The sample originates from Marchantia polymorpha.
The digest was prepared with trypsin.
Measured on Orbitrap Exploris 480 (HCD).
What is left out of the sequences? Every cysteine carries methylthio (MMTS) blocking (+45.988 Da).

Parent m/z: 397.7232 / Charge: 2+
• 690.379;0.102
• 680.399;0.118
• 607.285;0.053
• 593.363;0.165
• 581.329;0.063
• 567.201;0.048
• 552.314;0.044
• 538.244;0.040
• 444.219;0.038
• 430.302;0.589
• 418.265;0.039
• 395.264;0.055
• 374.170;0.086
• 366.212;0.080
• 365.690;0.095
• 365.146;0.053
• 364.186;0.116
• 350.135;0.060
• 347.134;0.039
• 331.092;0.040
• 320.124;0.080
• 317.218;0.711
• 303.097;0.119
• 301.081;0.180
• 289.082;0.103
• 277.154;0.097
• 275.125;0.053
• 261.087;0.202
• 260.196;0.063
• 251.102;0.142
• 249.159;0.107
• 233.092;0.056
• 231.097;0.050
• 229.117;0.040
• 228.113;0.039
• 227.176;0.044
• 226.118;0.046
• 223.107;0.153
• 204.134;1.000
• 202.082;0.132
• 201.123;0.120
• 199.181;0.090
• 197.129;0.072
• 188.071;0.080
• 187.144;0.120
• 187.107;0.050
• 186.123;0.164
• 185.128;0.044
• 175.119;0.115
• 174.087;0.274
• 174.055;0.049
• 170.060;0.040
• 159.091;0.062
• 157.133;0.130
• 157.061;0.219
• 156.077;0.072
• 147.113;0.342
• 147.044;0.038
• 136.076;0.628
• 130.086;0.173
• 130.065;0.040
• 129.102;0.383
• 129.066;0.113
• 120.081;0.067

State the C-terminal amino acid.
It is lysine (K).

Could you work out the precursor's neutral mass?
By the relation M = (m/z − 1.00728) × 2, M is 793.432 Da.

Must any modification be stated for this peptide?
No modification to report.

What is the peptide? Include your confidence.
NSYLLGK (confidence 99%)

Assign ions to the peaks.
y1-H2O at 129.102; y1-NH3 at 130.086; immonium Y at 136.076; y1 at 147.113; a2 at 174.087; y2-H2O at 186.123; y2-NH3 at 187.107; internal LL-CO at 199.181; b2 at 202.082; y2 at 204.134; internal SY-CO at 223.107; internal LL at 227.176; internal SY-H2O at 233.092; internal YL-CO at 249.159; internal SY at 251.102; internal YL at 277.154; y3 at 317.218; b3-H2O at 347.134; internal SYL at 364.186; b3 at 365.146; y4 at 430.302; y5 at 593.363; y6 at 680.399

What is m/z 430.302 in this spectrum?
The identity of the m/z 430.302 peak is y4: the last 4 residues (LLGK), charge 1+.

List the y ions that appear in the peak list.
y1, y2, y3, y4, y5 and y6.